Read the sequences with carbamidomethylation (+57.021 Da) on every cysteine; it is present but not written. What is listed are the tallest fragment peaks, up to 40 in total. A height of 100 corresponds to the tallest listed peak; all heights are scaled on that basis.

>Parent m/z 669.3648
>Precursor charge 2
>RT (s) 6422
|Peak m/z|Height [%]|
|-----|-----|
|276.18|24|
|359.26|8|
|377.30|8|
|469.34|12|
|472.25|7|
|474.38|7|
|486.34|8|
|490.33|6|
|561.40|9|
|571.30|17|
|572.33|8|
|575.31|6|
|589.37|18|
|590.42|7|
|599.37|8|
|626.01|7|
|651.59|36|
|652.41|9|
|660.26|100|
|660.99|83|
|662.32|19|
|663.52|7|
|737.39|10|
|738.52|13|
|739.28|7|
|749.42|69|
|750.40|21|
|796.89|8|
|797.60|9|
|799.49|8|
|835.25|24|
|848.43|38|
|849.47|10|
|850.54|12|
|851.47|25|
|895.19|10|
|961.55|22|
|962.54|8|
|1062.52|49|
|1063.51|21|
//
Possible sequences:
* FQTLVSSTWLR (prob. 99%)
Modified residues: none
Elemental formula: C62H96N16O17
Precursor error: +0.8 ppm
Bond coverage: 7 of 10
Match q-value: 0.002
Protein's organism: Magallana gigas
Order taken from the database: F1-Q2, W9-R11
Fragment annotation: 660.26 is parent-H2O++, 749.42 is y6, 1062.52 is y9, 848.43 is y7, 276.18 is b2, 961.55 is y8, 750.40 is y6 iso1, 1063.51 is y9 iso1, 662.32 is y5, 589.37 is b5, 571.30 is b5-H2O, 849.47 is y7 iso1, 377.30 is b3, 359.26 is b3-H2O, 962.54 is y8 iso1, 472.25 is b4-H2O, 474.38 is y3, 663.52 is y5 iso1, 590.42 is b5 iso1, 575.31 is y4, 490.33 is b4

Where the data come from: The sample comes from Magallana gigas. Recorded for this sample: material: gill mitochondria; extract: phosphoprotein-enriched mitochondrial proteins. The proteins underwent trypsin digestion. The fragmentation method was CID. Low-resolution MS/MS; allow 0.5 m/z on fragment masses.